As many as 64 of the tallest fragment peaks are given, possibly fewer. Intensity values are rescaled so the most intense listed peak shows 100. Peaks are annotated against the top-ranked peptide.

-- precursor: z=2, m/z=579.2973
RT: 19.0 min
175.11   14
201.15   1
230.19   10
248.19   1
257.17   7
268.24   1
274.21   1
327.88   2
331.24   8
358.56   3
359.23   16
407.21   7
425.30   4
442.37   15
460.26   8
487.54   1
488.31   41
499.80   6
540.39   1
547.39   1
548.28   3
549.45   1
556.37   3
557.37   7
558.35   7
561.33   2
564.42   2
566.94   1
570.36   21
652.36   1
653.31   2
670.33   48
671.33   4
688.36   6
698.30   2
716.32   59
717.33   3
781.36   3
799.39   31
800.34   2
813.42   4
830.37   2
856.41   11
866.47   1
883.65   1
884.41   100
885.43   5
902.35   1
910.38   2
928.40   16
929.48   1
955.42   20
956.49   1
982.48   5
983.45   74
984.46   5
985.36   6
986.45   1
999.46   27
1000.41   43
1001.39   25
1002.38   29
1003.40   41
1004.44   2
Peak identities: y1 (175.11) | y2-17 (257.17) | y2 (274.21) | a1 (331.24) | b1 (359.23) | y4-17 (425.30) | y4 (442.37) | a2 (460.26) | b2 (488.31) | prec-18^2 (570.36) | y5 (670.33) | y5+i (671.33) | a3 (688.36) | b3-18 (698.30) | b3 (716.32) | b3+i (717.33) | y6-18 (781.36) | y6 (799.39) | y6+i (800.34) | b4 (813.42) | a5 (856.41) | b5 (884.41) | b5+i (885.43) | a6 (955.42) | b6 (983.45) | b6+i (984.46)
Peptide call: [TMT6plex]-EEC[Nethylmaleimide]PAVR
How sure: 0.98
Other possibilities: none
Modifications: a TMT 6/10/11-plex tag on the N-terminus and N-ethylmaleimide on C3
Molecular formula: C46[13C]4H81N12[15N]O16S
Bonds covered: 6 of 6
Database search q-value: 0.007
Protein: Protein disulfide-isomerase (P4hb, P09103)
Order not fixed by the main ion series: none

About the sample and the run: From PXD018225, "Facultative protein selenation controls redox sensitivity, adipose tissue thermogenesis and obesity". In terms of species, the sample is from Mus musculus. Peptides were generated by digestion with trypsin. The fragmentation method was CID, and the measurements were made on LTQ Orbitrap Velos. Fragment masses are of low resolution, good to about 0.5 m/z.